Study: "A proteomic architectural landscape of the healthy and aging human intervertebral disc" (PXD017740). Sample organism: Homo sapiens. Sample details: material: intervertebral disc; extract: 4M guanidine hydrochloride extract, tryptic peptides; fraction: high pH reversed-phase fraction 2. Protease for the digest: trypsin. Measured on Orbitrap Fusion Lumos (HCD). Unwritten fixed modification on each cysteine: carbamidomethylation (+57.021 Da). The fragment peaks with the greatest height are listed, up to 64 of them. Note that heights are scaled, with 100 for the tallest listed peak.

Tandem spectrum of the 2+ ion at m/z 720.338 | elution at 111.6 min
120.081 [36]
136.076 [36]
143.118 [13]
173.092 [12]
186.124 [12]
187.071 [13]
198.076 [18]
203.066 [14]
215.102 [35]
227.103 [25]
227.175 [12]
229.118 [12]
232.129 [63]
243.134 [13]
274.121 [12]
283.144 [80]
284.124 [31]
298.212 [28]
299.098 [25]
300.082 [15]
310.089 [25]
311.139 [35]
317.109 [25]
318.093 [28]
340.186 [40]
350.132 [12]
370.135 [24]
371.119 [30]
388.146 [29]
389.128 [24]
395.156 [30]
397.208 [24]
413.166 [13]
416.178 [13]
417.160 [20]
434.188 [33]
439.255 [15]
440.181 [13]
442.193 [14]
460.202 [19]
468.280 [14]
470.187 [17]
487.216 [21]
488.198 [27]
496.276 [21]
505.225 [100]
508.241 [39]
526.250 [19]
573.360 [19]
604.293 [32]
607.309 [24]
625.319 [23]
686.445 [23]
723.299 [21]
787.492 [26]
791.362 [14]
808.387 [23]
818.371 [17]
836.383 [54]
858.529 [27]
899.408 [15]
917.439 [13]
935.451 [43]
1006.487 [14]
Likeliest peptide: FYEGPELVADSNV, 99%
Mods: none
Monoisotopic mass: 1438.6616 Da
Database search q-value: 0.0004
Source protein: Cartilage oligomeric matrix protein (COMP, P49747)
Location: 699-711
Protein's organism: Homo sapiens
Precursor neutral mass: 1438.661 Da
Peptide ends: one end was not made by the enzyme
Order taken from the database: F1-Y2, G4-E6, D10-S11, N12-V13
Matched peaks: 120.081 is immonium F, 136.076 is immonium Y, 187.071 is internal EG, 203.066 is internal DS, 215.102 is y(2)-NH3, 227.103 is internal PE, 232.129 is y(2), 243.134 is internal EL, 283.144 is a(2), 284.124 is internal EGP, 299.098 is internal DSN-H2O, 311.139 is b(2), 317.109 is internal DSN, 340.186 is internal PEL, 350.132 is internal YEG, 388.146 is internal ADSN, 397.208 is internal GPEL, 413.166 is internal EGPE, 416.178 is y(4)-H2O, 417.160 is y(4)-NH3, 434.188 is y(4), 439.255 is internal PELV, 440.181 is b(3), 487.216 is y(5)-H2O, 488.198 is y(5)-NH3, 505.225 is y(5), 604.293 is y(6), 625.319 is internal PELVAD, 723.299 is b(6), 808.387 is a(7), 818.371 is b(7)-H2O, 836.383 is b(7), 917.439 is b(8)-H2O, 935.451 is b(8), 1006.487 is b(9)